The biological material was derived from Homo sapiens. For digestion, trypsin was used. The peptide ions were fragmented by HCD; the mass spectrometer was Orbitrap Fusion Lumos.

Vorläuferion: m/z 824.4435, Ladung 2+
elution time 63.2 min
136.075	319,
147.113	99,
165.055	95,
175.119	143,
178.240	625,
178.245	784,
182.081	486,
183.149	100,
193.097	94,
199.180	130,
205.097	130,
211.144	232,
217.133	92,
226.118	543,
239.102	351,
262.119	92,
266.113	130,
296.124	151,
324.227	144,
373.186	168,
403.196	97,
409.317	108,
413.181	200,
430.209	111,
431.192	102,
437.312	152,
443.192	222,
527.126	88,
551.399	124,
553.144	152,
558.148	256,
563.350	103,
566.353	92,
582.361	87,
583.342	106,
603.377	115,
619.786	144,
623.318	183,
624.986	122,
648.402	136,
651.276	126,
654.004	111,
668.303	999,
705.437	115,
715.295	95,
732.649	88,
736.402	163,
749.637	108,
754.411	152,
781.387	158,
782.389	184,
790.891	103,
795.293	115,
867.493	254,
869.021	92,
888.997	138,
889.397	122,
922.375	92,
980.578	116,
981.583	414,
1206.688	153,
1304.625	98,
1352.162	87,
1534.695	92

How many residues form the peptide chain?
It has 15 residues.

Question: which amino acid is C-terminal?
Tyrosine, i.e. Y.

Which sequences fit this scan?
EGPFPLILLPQFGGY 0.99

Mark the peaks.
[(136.075, "Y immonium"), (182.081, "y1"), (239.102, "y2"), (262.119, "internal FGG"), (266.113, "b3-H2O"), (296.124, "y3"), (324.227, "internal PLI"), (373.186, "internal PQF"), (403.196, "a4"), (413.181, "b4-H2O"), (430.209, "internal PQFG"), (431.192, "b4"), (437.312, "internal PLIL"), (443.192, "y4"), (623.318, "b6-H2O"), (651.276, "y6-NH3"), (668.303, "y6"), (736.402, "b7-H2O"), (754.411, "b7"), (781.387, "y7"), (867.493, "b8"), (980.578, "b9")]

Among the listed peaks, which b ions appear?
b4, b7, b8 and b9.

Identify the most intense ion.
Peak at m/z 668.303, assigned y6: the last 6 residues (PQFGGY), charge 1+.